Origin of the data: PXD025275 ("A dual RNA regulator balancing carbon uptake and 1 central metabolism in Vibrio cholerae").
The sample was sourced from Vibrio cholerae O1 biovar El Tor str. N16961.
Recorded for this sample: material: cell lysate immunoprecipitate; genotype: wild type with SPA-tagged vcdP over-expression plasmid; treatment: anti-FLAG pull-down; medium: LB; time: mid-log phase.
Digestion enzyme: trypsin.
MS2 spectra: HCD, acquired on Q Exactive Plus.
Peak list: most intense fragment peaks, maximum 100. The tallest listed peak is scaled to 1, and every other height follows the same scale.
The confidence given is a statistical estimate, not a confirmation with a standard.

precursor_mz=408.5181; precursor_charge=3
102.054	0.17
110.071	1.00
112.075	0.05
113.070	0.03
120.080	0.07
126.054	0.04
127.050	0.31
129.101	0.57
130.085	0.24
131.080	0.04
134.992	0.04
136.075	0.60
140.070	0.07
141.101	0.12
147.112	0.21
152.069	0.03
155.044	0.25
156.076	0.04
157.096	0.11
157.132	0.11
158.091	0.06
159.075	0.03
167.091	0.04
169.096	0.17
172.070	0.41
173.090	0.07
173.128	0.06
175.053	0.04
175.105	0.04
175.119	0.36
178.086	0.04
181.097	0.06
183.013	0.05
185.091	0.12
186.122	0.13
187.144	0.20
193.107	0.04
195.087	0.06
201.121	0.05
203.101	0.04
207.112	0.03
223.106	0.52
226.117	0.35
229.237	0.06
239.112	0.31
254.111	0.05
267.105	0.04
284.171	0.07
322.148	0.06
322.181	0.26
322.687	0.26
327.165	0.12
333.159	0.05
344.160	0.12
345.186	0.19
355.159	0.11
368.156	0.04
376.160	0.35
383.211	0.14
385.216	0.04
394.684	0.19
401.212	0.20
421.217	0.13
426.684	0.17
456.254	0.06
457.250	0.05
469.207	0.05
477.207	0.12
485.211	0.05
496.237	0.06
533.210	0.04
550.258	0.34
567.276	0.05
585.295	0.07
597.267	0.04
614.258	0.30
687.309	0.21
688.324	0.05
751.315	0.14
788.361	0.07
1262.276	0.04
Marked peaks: 175.12 -> y1 +R, 485.21 -> y3 +M(ox)Y, 614.26 -> y4 +E, 751.32 -> y5 +H, 376.16 -> y5^2, 426.68 -> y6^2 +T, 477.21 -> y7^2 +T, 172.07 -> b2 +GN, 158.09 -> y1-NH3, 421.22 -> y3-CH4SO, 550.26 -> y4-CH4SO, 344.16 -> y5-CH4SO^2, 788.36 -> y6-CH4SO, 394.68 -> y6-CH4SO^2, 155.04 -> b2-NH3, 254.11 -> b3-NH3, 355.16 -> b4-NH3, 368.16 -> int. THE, 102.05 -> imm(E), 110.07 -> imm(H), 136.08 -> imm(Y)
Peptide call: GNVTTHEM(ox)YR
Probability correct: 0.99
PTMs: oxidation on M8
Precursor mass error: -6.2 ppm